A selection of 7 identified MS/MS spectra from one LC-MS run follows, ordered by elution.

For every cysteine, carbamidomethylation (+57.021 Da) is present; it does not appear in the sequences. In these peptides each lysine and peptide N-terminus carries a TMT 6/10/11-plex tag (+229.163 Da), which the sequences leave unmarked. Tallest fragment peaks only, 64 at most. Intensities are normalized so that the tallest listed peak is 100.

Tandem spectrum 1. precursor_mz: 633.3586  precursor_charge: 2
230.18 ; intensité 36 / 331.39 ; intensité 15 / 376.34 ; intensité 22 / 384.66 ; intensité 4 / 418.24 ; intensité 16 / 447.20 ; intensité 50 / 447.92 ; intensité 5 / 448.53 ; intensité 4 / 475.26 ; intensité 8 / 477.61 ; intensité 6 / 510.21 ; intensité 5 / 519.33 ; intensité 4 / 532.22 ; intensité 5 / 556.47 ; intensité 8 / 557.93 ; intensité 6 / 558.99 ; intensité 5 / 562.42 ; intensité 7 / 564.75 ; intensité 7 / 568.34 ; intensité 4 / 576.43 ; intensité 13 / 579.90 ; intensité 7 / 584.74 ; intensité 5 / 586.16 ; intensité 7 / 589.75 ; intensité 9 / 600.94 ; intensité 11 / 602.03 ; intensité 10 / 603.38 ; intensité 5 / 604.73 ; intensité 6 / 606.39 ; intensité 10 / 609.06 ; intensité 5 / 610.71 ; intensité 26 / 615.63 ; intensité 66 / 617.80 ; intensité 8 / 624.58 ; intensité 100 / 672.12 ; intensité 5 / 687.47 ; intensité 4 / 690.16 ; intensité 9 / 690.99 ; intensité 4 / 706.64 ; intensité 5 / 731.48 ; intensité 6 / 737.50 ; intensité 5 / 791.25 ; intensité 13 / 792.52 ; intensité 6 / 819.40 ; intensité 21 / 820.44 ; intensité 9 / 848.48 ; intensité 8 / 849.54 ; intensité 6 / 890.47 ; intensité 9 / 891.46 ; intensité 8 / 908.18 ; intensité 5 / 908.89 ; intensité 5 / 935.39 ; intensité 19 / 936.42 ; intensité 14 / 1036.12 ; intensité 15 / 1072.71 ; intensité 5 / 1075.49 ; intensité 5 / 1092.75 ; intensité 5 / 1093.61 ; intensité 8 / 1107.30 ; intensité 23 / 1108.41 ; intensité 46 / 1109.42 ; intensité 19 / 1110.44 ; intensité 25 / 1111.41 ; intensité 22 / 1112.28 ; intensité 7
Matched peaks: {"y1": 376.34, "y3": 576.43, "y5": 791.25, "y6": 848.48, "y7": 935.39, "b1": 331.39, "b2": 418.24, "b3": 475.26, "b4": 562.42, "b5": 690.16, "b6": 819.40, "b7": 890.47, "y4-NH3": 687.47, "y2 or a3": 447.20, "precursor-H2O^2": 624.58, "b5 13C": 690.99, "b6 13C": 820.44, "y7 13C": 936.42}
Candidates, best first:
  TSGSQEAK (99%)
Share of listed intensity explained: 40% | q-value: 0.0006 | Organism: Mus musculus | Order not shown by the fragments: none

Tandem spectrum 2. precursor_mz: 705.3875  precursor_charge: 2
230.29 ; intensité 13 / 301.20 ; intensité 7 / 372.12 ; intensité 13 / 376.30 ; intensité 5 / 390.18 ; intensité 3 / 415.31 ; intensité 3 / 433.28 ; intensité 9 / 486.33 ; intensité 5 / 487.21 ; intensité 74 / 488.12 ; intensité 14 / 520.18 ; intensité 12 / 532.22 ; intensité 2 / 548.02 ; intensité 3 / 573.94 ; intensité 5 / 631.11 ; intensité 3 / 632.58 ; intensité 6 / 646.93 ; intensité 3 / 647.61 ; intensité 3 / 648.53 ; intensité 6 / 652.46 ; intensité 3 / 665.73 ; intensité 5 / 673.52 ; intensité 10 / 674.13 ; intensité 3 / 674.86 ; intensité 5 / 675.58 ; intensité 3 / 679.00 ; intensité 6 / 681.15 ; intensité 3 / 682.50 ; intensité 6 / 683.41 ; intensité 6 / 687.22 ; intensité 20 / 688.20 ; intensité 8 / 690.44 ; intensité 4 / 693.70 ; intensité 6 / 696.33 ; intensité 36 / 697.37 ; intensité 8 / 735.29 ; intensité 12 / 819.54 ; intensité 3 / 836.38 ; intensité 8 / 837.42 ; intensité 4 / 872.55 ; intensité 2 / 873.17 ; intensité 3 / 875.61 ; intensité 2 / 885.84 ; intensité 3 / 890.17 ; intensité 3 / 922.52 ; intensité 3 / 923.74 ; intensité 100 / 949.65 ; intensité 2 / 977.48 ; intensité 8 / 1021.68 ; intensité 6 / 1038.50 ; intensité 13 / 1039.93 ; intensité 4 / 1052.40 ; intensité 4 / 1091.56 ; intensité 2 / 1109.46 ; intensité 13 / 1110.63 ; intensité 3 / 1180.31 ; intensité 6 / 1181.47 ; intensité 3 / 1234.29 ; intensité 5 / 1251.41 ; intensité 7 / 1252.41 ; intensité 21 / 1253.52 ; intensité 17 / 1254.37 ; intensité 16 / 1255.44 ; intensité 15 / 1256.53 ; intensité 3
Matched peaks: {"y1": 376.30, "y2": 433.28, "y3": 520.18, "y4": 648.53, "y5": 735.29, "y6": 836.38, "y7": 923.74, "y8": 1038.50, "y9": 1109.46, "b1": 301.20, "b2": 372.12, "b3": 487.21, "b8": 977.48, "y2-H2O": 415.31, "y9-H2O": 1091.56, "precursor-H2O^2": 696.33, "b3 13C": 488.12, "y6 13C": 837.42, "y9 13C": 1110.63}
Candidates, best first:
  AADSTSQSGK (99%)
Share of listed intensity explained: 56% | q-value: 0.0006 | Organism: Mus musculus | Order not shown by the fragments: none

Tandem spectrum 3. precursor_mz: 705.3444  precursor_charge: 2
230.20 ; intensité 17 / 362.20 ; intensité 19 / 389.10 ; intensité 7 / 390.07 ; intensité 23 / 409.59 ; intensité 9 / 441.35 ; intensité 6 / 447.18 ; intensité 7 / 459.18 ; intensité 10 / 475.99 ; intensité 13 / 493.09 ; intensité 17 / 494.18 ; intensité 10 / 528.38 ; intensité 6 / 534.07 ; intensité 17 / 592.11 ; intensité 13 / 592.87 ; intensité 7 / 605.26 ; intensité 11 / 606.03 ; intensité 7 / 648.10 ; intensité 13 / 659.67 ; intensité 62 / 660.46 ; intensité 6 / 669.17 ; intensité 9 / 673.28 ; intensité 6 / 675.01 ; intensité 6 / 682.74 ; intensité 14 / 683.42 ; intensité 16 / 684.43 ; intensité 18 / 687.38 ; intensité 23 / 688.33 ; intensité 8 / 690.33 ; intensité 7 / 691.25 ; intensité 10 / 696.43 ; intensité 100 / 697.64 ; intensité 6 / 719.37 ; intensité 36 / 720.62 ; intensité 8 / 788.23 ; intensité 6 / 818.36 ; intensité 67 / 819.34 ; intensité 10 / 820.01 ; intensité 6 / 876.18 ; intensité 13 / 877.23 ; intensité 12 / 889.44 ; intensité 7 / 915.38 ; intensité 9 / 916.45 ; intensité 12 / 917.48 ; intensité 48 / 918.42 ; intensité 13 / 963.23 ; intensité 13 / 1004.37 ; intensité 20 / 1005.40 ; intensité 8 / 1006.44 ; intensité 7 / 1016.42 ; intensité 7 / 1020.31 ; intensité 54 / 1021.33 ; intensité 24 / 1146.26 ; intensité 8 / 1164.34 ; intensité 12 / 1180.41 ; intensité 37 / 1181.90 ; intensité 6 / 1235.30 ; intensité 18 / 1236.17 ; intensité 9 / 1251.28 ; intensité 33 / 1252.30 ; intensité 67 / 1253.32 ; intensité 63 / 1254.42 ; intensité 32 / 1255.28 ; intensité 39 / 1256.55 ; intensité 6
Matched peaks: {"y4": 493.09, "y5": 592.11, "y6": 691.25, "y8": 876.18, "y9": 963.23, "y10": 1020.31, "b1": 390.07, "b2": 447.18, "b3": 534.07, "b4": 605.26, "b5": 719.37, "b6": 818.36, "b7": 917.48, "b8": 1004.37, "b9": 1164.34, "b10": 1235.30, "y3-NH3": 389.10, "y4-NH3": 475.99, "y6-H2O": 673.28, "y7-NH3": 788.23, "b9-H2O": 1146.26, "a1": 362.20, "a7": 889.44, "precursor-H2O^2": 696.43, "b6 13C": 819.34, "b7 13C": 918.42, "b8 13C": 1005.40, "y10 13C": 1021.33, "b10 13C": 1236.17}
Candidates, best first:
  CGSANVVSCAR (99%)
Share of listed intensity explained: 50% | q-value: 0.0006 | Organism: Mus musculus | Order not shown by the fragments: none

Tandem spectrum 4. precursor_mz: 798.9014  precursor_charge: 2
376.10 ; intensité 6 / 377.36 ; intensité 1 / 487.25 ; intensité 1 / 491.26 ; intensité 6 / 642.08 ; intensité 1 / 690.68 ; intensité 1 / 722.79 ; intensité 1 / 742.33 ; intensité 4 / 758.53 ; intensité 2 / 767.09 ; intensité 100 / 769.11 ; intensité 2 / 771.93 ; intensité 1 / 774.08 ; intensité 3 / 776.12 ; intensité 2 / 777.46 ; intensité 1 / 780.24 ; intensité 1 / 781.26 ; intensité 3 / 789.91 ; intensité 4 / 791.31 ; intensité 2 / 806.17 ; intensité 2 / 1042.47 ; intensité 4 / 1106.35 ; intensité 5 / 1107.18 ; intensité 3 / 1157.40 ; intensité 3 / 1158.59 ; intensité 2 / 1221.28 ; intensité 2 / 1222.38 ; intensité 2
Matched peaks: {"y1": 376.10, "y2": 491.26, "b6": 806.17, "b9": 1106.35, "y5-NH3": 774.08, "precursor-H2O^2": 789.91, "b9 13C": 1107.18}
Candidates, best first:
  GSLGM[+15.9949]DQGDDK (90%)
Share of listed intensity explained: 18% | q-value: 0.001 | Organism: Mus musculus | Order not shown by the fragments: G1-D6, Q7-D9

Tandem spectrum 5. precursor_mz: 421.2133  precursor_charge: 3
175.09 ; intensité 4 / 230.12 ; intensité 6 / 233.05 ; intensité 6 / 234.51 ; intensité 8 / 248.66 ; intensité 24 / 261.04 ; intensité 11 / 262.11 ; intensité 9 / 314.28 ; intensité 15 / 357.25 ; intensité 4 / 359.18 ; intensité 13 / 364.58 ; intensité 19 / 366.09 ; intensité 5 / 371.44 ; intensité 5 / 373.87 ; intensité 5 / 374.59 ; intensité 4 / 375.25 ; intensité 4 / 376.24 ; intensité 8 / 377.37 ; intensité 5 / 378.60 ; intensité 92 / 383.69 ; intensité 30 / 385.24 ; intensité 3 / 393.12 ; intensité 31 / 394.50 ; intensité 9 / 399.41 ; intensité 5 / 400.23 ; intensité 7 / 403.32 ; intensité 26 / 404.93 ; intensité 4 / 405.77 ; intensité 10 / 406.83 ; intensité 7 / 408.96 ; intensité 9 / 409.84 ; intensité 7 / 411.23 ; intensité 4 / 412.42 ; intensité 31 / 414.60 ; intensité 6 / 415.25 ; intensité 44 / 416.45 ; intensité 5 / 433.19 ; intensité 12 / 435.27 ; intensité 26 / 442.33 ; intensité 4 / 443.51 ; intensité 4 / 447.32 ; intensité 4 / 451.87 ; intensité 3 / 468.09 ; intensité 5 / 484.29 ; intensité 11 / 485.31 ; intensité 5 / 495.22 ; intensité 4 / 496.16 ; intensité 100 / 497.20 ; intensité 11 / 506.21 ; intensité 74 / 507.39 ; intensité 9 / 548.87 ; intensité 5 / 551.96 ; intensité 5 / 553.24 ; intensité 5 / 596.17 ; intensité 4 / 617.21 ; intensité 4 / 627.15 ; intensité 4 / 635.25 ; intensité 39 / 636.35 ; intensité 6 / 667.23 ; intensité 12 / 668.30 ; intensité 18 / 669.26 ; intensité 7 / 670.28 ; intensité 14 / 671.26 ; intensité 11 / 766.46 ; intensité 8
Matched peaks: {"y1": 175.09, "y2": 262.11, "y3": 393.12, "y4": 506.21, "y5": 635.25, "y6^2": 383.69, "b1": 359.18, "b2": 496.16, "b2^2": 248.66, "b3^2": 314.28, "b4^2": 378.60, "b5^2": 435.27, "precursor-H2O^3": 415.25, "b2 13C": 497.20, "y4 13C": 507.39, "y5 13C": 636.35}
Candidates, best first:
  EHMELMSR (99%)
Share of listed intensity explained: 59% | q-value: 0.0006 | Organism: Mus musculus | Order not shown by the fragments: none

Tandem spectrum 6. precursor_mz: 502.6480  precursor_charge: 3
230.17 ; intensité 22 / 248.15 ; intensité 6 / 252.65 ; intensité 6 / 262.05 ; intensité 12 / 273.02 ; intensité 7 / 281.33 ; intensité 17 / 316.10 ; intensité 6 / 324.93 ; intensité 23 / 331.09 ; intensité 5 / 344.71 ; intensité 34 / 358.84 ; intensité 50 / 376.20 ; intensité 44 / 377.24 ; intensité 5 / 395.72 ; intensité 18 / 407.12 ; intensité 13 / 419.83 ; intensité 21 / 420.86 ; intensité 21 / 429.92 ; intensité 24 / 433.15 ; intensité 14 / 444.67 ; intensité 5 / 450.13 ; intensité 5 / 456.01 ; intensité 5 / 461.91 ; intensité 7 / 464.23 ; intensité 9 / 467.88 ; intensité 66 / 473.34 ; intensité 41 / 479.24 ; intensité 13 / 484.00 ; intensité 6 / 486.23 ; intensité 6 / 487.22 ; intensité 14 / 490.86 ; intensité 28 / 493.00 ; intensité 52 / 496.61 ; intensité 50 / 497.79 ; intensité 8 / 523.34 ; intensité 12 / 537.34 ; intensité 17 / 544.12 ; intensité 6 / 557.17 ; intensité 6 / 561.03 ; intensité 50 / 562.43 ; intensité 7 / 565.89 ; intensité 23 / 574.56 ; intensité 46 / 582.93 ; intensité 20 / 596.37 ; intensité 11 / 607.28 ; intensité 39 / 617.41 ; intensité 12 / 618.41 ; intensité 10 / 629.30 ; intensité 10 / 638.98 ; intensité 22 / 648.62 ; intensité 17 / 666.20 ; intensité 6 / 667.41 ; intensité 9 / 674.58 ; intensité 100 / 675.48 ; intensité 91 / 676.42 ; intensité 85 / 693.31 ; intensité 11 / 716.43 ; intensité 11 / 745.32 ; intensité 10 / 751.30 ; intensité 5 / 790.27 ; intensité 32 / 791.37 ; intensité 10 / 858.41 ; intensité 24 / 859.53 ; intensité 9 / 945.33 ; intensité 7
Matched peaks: {"y1": 376.20, "y2": 433.15, "y3": 596.37, "y4": 693.31, "y5": 790.27, "y5^2": 395.72, "y6^2": 574.56, "b2": 716.43, "b3^2": 407.12, "b5^2": 537.34, "b6^2": 565.89, "a1": 331.09, "b2^2 or b1": 358.84, "precursor-H2O^3": 496.61, "y1 13C": 377.24, "y5 13C": 791.37}
Candidates, best first:
  EKPPYGK (85%)
  SKSPSGQK (10%)
More than one sequence is compatible with the scan.
Share of listed intensity explained: 26% | Order not shown by the fragments: none

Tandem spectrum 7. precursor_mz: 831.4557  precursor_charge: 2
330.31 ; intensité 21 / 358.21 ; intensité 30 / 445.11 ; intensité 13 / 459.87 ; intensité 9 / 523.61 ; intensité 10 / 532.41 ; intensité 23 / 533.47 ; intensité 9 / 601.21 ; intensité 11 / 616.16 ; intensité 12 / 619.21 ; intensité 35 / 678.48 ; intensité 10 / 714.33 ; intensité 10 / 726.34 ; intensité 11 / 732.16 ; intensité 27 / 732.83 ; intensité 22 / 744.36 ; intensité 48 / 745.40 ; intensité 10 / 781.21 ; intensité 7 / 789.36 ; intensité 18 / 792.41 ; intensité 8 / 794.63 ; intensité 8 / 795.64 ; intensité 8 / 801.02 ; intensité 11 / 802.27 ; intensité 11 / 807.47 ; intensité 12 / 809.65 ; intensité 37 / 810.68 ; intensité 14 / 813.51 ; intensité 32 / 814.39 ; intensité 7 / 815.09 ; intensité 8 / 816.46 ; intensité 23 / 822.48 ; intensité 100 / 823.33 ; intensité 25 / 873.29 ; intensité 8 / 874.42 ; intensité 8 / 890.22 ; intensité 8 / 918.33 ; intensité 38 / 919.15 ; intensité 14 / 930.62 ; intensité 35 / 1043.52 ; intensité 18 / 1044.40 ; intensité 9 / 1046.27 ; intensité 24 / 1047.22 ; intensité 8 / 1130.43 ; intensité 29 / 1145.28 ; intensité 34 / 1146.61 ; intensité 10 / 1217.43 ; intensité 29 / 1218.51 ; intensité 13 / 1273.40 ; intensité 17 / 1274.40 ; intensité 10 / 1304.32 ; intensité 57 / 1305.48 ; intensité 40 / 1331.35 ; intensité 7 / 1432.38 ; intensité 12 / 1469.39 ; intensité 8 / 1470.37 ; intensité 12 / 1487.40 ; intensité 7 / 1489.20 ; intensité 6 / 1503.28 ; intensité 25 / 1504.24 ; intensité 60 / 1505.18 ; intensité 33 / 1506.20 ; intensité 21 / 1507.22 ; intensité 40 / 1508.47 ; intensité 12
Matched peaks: {"y5": 616.16, "y6": 744.36, "y7": 873.29, "y8": 930.62, "y9": 1043.52, "y10": 1130.43, "y11": 1217.43, "y12": 1304.32, "b1": 358.21, "b2": 445.11, "b3": 532.41, "b4": 619.21, "b5": 732.16, "b6": 789.36, "b7": 918.33, "b8": 1046.27, "b9": 1145.28, "b10": 1273.40, "y6-H2O": 726.34, "b4-H2O": 601.21, "b5-H2O": 714.33, "a7": 890.22, "precursor-H2O^2": 822.48, "b3 13C": 533.47, "y6 13C": 745.40, "b7 13C": 919.15, "y9 13C": 1044.40, "b8 13C": 1047.22, "y11 13C": 1218.51, "b10 13C": 1274.40, "y12 13C": 1305.48}
Candidates, best first:
  QSSSLGEQVQTLR (99%)
Share of listed intensity explained: 58% | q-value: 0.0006 | Order not shown by the fragments: T11-R13

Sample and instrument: Species in the dataset: Homo sapiens and Mus musculus. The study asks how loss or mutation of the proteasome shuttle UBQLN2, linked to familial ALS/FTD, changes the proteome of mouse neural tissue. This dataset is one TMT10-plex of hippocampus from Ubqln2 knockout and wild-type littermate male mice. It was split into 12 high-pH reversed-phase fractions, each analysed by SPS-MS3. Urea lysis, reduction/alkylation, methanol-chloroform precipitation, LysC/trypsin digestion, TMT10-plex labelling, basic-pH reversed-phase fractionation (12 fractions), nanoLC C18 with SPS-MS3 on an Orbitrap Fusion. Experimental condition: material: hippocampus; tmt channels: Ubqln2 knockout and wild type littermates mixed; method: TMT10-plex SPS-MS3, Orbitrap Fusion; fraction: 11. Enzymatic digestion was performed using trypsin. MS2 fragmentation method: CID. Fragment masses are of low resolution, good to about 0.5 m/z.